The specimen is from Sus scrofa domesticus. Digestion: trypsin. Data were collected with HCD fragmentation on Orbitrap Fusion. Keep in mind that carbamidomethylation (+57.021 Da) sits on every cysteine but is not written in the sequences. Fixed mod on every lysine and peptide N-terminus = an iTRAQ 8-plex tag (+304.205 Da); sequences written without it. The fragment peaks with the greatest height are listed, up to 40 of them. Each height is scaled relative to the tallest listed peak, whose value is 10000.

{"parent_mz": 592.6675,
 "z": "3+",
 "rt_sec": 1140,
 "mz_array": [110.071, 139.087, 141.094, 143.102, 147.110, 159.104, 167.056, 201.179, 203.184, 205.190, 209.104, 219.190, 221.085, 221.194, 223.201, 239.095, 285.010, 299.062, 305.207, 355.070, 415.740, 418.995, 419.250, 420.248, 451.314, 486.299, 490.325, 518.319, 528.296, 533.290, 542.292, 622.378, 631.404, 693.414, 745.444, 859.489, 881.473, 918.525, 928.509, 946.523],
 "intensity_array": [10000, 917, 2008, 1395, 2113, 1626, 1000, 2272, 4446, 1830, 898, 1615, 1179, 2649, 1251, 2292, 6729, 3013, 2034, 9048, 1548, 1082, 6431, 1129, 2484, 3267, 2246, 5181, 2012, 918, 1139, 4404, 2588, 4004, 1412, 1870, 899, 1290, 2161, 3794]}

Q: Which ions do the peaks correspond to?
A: imm H (110.071), y5 2+ (415.740), b1 (419.250), y1 (451.314), a2 (490.325), b2 (518.319), b8-H2O 2+ (533.290), b8 2+ (542.292), y3 (622.378), b3 (631.404), y4 (693.414), b4 (745.444), b6 (859.489), a7 (918.525), b7-H2O (928.509), b7 (946.523)

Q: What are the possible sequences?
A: NVINGGSHAGNK (very strong)

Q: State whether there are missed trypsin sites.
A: Zero.

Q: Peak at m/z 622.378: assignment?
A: m/z 622.378 represents y3, namely the last 3 residues (GNK), charge 1+.